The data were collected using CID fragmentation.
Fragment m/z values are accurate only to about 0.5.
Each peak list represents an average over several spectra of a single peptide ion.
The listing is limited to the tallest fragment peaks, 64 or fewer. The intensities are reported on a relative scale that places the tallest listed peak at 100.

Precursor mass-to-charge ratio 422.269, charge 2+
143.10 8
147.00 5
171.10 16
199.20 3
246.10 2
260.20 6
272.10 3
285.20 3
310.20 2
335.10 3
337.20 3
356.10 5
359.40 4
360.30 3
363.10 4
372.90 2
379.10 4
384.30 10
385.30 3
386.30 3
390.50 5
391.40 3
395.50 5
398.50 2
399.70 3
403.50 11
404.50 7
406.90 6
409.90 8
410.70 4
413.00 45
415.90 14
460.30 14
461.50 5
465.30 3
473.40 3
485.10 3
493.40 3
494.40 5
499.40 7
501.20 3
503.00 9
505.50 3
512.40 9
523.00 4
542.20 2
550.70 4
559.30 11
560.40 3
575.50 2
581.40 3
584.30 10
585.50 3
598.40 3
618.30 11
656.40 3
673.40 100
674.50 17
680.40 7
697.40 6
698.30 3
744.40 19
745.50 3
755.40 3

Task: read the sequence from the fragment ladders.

Precursor m/z = 422.269, charge = 2+, neutral mass = 842.523 Da.

The y-ion series, read from the C-terminus, with a start of 19.018 (water plus a proton):
y1 147.00: +127.98 = K/Q
y2 246.10: +99.10 = V
y4 460.30: +214.20 = possibly D + V, or L/I + T (order not shown)
y5 559.30: +99.00 = V
y6 673.40: +114.10 = N
y7 744.40: +71.00 = A
Final y -> MH+: 99.13 = V

b series, read from the N-terminus, beginning at a proton (1.007):
b2 171.10: +170.09 = possibly A + V, or G + L/I (order not shown)
b3 285.20: +114.10 = N
b4 384.30: +99.10 = V
b6 598.40: +214.10 = possibly D + V, or L/I + T (order not shown)
b7 697.40: +99.00 = V
MH+ - H2O - last b ion: 128.12 = K/Q

What the steps support is VANV<gap 214.10>V(K/Q); they leave the rest open.

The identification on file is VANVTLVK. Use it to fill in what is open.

214.10 Da is TL, whose residues add up to 214.132.
The peptide's calculated mass is 842.523 Da.

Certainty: very strong
What each peak is: y1 at 147.00; y2 at 246.10; y4 at 460.30; y5 at 559.30; y6 at 673.40; y7 at 744.40; b2 at 171.10; b3 at 285.20; b4 at 384.30; b6 at 598.40; b7 at 697.40; y6-NH3 at 656.40; b6-NH3 at 581.40; b7-NH3 at 680.40; a2 at 143.10; prec-H2O++ at 413.00; b4 13C at 385.30; y5 13C at 560.40; y6 13C at 674.50; b7 13C at 698.30; y7 13C at 745.50